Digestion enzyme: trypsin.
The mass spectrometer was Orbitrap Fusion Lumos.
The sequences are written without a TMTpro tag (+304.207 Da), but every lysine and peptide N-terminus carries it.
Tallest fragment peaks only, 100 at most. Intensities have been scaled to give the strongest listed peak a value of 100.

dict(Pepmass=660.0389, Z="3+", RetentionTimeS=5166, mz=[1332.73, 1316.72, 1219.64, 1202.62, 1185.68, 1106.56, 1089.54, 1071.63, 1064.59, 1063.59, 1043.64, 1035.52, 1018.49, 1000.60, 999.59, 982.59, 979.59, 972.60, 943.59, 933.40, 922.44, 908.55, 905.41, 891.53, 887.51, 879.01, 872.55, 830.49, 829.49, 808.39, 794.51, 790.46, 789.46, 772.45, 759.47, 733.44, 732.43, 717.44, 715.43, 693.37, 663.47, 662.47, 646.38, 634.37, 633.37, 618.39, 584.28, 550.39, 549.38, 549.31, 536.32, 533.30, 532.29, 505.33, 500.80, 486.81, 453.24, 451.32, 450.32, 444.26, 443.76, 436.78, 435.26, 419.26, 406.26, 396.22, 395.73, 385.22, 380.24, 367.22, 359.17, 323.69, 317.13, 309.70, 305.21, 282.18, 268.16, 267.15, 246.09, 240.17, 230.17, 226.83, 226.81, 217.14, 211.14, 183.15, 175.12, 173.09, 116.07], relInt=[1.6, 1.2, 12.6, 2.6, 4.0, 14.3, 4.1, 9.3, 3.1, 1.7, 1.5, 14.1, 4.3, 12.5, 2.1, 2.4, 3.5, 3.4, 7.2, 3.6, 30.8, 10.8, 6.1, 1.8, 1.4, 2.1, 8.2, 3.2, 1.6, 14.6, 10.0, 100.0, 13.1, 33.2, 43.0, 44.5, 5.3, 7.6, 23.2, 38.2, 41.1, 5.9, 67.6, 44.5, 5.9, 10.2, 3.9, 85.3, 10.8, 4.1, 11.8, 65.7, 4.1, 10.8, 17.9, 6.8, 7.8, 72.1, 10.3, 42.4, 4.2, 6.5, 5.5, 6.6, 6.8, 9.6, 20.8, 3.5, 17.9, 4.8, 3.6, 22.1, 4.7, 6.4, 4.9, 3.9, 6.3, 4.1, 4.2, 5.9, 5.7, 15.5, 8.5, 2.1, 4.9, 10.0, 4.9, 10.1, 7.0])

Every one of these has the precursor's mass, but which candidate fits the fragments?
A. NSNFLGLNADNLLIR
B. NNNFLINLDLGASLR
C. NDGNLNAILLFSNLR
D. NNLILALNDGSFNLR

D
Looking at matched b and y ions, we get 2 for A, 5 for B, 2 for C and 15 for D.

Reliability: almost certain
Marked peaks:
b3	646.38
b2	533.30
b4	759.47
y6	693.37
y8	922.44
y7	808.39
y10	1106.56
y9	1035.52
y11	1219.64
a3	618.39
b5	872.55
b6	943.59
b1	419.26
y8-17	905.41
tag ion	305.21
y1	175.12
y9-17	1018.49
y10-17	1089.54
y4	549.31
y3-17	385.22
y11-17	1202.62
y12	1332.73